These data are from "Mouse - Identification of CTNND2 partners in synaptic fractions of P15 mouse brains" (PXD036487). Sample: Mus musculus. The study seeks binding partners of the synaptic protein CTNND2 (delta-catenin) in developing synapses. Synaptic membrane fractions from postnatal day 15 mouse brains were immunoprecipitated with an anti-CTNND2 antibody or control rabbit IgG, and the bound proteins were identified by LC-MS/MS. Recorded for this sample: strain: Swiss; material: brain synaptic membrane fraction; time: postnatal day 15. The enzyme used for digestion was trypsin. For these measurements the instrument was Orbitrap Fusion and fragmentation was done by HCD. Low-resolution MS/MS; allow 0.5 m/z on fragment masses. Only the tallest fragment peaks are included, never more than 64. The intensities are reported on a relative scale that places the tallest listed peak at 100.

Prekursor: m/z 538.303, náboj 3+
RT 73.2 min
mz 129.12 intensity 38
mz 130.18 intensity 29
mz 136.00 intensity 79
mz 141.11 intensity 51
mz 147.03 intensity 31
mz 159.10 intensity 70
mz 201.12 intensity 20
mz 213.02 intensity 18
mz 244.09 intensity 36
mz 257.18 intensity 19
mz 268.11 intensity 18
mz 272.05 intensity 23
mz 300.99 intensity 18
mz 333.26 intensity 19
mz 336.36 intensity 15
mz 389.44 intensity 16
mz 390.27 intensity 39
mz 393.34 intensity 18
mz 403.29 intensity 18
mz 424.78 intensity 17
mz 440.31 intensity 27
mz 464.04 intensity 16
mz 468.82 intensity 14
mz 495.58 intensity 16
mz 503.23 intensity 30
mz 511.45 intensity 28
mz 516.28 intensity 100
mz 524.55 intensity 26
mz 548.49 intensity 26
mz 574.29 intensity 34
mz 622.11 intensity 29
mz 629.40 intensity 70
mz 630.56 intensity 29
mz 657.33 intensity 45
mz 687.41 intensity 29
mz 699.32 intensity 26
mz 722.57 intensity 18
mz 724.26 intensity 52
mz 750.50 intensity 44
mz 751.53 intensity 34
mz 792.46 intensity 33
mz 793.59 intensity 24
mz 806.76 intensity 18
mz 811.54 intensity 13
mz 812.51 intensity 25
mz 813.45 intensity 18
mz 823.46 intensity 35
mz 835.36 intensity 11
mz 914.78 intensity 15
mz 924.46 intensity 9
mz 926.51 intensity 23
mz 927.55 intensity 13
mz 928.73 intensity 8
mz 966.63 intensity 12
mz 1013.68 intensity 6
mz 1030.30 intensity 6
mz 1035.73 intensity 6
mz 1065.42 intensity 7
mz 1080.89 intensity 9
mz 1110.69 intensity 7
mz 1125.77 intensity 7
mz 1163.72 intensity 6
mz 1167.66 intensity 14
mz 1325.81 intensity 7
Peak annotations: y1 +K 147.03, y2 +W 333.26, y3 +G 390.27, y4 +L 503.23, y5 +A 574.29, y6 +I 687.41, y11^2 657.33, y12^2 +W 750.50, b5 699.32, b6 +I 812.51, b7 +N 926.51, b7^2 464.04, b9 +IA 1110.69, y1-H2O 129.12, b8-H2O^2 511.45, a2 272.05, imm W 159.10, b7+i 927.55
Matches:
* LWDRQINIALGWK (0.99)
Mods: none | Formula: C76H117N21O18 | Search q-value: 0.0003 | Protein match: tRNA methyltransferase 10 homolog C (Trmt10c, Q3UFY8) | Protein positions: 177-189 | Taxon: Mus musculus | Neutral mass: 1611.887 Da | Residues whose order the peaks leave open: D3-Q5